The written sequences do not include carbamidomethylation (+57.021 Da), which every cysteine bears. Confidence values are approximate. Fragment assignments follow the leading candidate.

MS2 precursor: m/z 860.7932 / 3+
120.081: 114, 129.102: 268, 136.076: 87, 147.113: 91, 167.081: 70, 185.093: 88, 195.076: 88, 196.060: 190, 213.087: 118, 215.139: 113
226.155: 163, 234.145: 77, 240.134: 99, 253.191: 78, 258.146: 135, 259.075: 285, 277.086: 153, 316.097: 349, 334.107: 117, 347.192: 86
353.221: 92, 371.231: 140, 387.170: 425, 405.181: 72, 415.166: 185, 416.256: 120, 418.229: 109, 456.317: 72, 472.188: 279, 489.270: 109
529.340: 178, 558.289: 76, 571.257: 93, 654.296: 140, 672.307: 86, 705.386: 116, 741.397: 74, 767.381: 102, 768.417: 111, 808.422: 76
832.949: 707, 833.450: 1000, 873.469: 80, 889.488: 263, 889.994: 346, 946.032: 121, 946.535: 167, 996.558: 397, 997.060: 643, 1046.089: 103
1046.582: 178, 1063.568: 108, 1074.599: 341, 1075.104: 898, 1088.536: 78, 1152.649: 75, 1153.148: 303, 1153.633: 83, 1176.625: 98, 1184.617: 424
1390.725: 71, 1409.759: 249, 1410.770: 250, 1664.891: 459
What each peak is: 833.450 [y(17) 2+ isotope] | 832.949 [y(17) 2+] | 997.060 [y(20) 2+ isotope] | 1664.891 [y(17)] | 1184.617 [y(12)] | 996.558 [y(20) 2+] | 316.097 [b(3)-H2O] | 889.994 [y(18) 2+ isotope] | 1074.599 [y(22) 2+] | 259.075 [b(2)-H2O] | 472.188 [b(5)-H2O] | 129.102 [y(1)-H2O] | 889.488 [y(18) 2+] | 1410.770 [y(14) isotope] | 1409.759 [y(14)] | 415.166 [b(4)-H2O] | 1046.582 [y(21) 2+ isotope] | 946.535 [y(19) 2+ isotope] | 226.155 [internal-PK] | 277.086 [b(2)] | 371.231 [internal-GVTL] | 258.146 [y(2)-H2O] | 946.032 [y(19) 2+] | 213.087 [b(2)-CH4SO] | 334.107 [b(3)] | 705.386 [y(14) 2+] | 215.139 [internal-TL] | 418.229 [y(4)] | 489.270 [y(5)] | 1046.089 [y(21) 2+] | 571.257 [b(6)-H2O] | 147.113 [y(1)] | 185.093 [internal-PS] | 347.192 [y(3)] | 672.307 [b(7)-H2O] | 873.469 [y(9)] | 1152.649 [y(24) 2+] | 167.081 [internal-PS-H2O]
Suggested sequence: EM[+15.9949]GVGVTLLPSAPKPVDEAALAAAEK [0.99]
Modified residues: oxidation on M2; Monoisotopic mass: 2579.3517 Da; Mass error: +2.4 ppm; Share of listed intensity explained: 70%; Bond coverage: 15 of 25; From protein: Uncharacterized protein (TGME49_315270, A0A125YNA3); Protein positions: 18-43; Organism: Toxoplasma gondii

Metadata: Source organism: Toxoplasma gondii ME49. The sample: strain: ME49; extract: in-gel tryptic digest. Digestion: trypsin. The data come from Orbitrap Eclipse.